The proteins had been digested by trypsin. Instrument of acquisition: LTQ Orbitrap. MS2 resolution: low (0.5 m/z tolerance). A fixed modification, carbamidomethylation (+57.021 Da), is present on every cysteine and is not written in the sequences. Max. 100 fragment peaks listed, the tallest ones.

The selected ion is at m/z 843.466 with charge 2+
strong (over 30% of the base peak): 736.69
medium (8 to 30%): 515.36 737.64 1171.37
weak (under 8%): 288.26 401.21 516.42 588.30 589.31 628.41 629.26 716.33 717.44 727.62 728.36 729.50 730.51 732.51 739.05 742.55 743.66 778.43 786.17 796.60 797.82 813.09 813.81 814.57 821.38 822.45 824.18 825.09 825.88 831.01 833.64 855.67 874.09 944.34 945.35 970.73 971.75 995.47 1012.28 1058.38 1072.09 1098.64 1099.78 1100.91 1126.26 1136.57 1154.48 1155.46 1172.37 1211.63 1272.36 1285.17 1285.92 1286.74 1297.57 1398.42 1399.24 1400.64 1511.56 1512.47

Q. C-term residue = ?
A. Arginine [R].

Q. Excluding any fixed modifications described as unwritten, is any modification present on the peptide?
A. None.

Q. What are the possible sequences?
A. DVPYLQDLNINIIR
How sure: 0.99

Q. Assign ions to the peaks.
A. {"736.69": "y12++", "515.36": "y4", "1171.37": "b10", "1098.64": "y9", "970.73": "y8", "742.55": "y6", "588.30": "b5", "1172.37": "b10 iso1", "1511.56": "b13", "1099.78": "y9 iso1", "516.42": "y4 iso1", "288.26": "y2", "971.75": "y8 iso1", "944.34": "b8", "727.62": "y12-H2O++", "743.66": "y6 iso1", "628.41": "y5", "716.33": "b6", "1512.47": "b13 iso1", "945.35": "b8 iso1", "589.31": "b5 iso1", "629.26": "y5 iso1", "717.44": "b6 iso1"}

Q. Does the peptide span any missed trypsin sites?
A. There are none.

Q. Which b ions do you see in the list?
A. b5, b6, b8, b10 and b13.

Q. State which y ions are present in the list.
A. y2, y4, y5, y6, y8, y9 and y12.